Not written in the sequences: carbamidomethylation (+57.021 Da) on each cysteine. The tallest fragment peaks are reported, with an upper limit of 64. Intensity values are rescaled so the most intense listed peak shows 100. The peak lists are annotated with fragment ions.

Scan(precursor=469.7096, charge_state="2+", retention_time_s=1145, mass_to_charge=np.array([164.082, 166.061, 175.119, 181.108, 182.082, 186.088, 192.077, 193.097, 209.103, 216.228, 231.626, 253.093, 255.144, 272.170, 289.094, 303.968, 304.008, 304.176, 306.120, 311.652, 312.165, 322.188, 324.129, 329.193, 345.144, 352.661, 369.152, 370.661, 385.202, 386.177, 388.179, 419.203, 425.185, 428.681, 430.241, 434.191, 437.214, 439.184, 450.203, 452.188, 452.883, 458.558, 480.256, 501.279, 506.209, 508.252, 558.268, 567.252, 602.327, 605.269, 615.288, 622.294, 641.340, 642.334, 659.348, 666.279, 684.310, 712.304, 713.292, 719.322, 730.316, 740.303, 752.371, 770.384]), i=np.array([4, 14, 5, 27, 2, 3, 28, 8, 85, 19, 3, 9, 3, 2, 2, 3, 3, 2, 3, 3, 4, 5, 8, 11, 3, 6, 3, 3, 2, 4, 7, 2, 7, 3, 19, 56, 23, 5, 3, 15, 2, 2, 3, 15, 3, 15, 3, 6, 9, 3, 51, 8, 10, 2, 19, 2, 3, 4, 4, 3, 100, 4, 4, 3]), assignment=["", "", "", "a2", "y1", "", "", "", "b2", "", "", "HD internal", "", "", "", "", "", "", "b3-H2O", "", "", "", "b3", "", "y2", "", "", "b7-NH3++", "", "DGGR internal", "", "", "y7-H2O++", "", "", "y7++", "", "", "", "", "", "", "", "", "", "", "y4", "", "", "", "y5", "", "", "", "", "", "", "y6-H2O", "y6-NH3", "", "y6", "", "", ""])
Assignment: AHDGGRYY
Assignment confidence: near certain, 99%
Source protein: Collagen alpha-1(I) chain (COL1A1, P02453)
Position in protein: 1208-1215
Cleavage: one end was not made by the enzyme
Order not shown by the fragments: G5-R6

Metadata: This one is from Bos taurus. Sample details: material: hypothalamic arcuate nucleus. Proteolytic enzyme: trypsin. Spectra from Q Exactive HF, fragmentation method HCD.